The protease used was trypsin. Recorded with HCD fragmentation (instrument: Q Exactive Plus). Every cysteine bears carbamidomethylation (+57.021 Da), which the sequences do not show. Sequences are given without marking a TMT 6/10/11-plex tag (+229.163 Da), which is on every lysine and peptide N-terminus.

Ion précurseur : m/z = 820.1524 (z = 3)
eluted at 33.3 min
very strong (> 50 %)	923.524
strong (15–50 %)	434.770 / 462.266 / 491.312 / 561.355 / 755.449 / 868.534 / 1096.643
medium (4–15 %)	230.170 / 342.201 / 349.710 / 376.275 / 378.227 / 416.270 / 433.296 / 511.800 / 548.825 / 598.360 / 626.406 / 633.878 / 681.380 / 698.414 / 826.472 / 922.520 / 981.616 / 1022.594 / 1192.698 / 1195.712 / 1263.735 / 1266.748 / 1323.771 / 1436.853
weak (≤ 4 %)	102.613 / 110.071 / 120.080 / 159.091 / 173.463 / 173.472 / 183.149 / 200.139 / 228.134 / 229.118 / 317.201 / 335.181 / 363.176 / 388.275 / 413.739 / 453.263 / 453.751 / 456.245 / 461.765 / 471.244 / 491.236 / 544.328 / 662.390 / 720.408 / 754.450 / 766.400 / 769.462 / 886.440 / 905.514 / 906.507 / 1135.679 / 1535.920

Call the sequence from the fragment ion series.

The uncharged mass of the precursor at m/z 820.1524 (3+) is 2457.435 Da.

Starting from water plus a proton (19.018), the y series reads from the C-terminus:
y1 376.275: +357.257 = K(+229.16)
y2 433.296: +57.021 = G
y3 561.355: +128.059 = Q
y4 698.414: +137.059 = H
y? 826.472: +128.058 = tentatively Q, or A + G, order unknown
y? 923.524: +97.052 = P
y? 1022.594: +99.070 = V
y? 1135.679: +113.085 = L/I
y? 1192.698: +57.019 = G
y? 1263.735: +71.037 = A
Intact peptide (MH+) less the final y ion: 1194.71 = a gap, left open

The b ladder begins at 1.007 (a proton) and is read from the N-terminus:
b1 317.201: +316.194 = S with the terminal +229.16
b2 416.270: +99.069 = V
b4 626.406: +210.136 = tentatively L/I + P, order unknown
b5 755.449: +129.043 = E
b6 868.534: +113.085 = L/I
b7 981.616: +113.082 = L/I
b8 1096.643: +115.027 = D
b9 1195.712: +99.069 = V
b10 1266.748: +71.036 = A
b11 1323.771: +57.023 = G
b12 1436.853: +113.082 = L/I
b13 1535.920: +99.067 = V

Sequence with mass gaps: SV<210.136>ELLDVAGLVP<128.058>HQGK. L stands for leucine or isoleucine, which have the same mass.

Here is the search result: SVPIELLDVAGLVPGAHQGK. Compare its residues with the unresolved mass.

- PI: calculated 210.137, observed 210.136
- GA: calculated 128.059, observed 128.058
The whole peptide comes to 2457.436 Da, against 2457.435 measured.

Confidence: 0.99
Ions assigned: 110.071 [H immonium], 228.134 [int(VAG)], 229.118 [int(LD)], 230.170 [whole tag], 317.201 [b1], 342.201 [int(LLD)], 349.710 [y4++], 363.176 [int(PGAH)], 376.275 [y1], 388.275 [a2], 413.739 [y6++], 416.270 [b2], 433.296 [y2], 453.751 [y7-NH3++], 462.266 [y7++], 471.244 [int(ELLD)], 491.236 [int(PGAHQ)], 511.800 [y8++], 544.328 [y3-NH3], 561.355 [y3], 626.406 [b4], 681.380 [y4-NH3], 698.414 [y4], 755.449 [b5], 826.472 [y6], 868.534 [b6], 923.524 [y7], 981.616 [b7], 1022.594 [y8], 1096.643 [b8], 1135.679 [y9], 1192.698 [y10], 1195.712 [b9], 1263.735 [y11], 1266.748 [b10], 1323.771 [b11], 1436.853 [b12], 1535.920 [b13]